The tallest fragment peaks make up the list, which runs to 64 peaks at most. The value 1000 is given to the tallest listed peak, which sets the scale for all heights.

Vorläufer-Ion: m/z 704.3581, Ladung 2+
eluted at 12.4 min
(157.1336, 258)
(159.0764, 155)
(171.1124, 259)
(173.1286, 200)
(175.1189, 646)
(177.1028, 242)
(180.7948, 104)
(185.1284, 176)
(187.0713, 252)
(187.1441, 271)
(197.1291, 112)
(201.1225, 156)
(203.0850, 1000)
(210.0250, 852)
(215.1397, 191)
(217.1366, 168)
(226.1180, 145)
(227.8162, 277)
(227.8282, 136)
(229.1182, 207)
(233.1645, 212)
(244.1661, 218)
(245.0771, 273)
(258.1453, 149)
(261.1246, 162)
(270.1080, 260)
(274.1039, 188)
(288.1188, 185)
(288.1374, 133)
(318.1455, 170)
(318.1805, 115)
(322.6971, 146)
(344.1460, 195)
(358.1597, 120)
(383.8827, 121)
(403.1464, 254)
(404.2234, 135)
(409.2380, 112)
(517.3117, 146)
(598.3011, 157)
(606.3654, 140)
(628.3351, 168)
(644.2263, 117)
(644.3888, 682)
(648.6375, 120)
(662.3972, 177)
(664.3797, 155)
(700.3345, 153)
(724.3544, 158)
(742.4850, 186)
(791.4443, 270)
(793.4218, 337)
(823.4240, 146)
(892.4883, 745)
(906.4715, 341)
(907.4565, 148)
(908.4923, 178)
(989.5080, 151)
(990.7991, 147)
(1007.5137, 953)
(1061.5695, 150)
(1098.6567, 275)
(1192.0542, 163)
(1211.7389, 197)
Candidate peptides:
  SADEIVEFLQTR (confidence 99%)
PTMs: none
Molecular formula: C61H98N16O22
Theoretical neutral mass: 1406.7042 Da
Peak identities:
159.0764 b2
175.1189 y1
274.1039 b3
403.1464 b4
404.2234 y3
517.3117 y4
664.3797 y5
793.4218 y6
892.4883 y7
Another precursor seems to contribute: ADTLTDEINFLR, 2+, precursor 704.36. Ions: b2 187.0713, b3 288.1188, y5 662.3972, y6 791.4443, y7 906.4715, y8 1007.5137

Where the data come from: Proteolysis: trypsin. Measured on Orbitrap Exploris 240.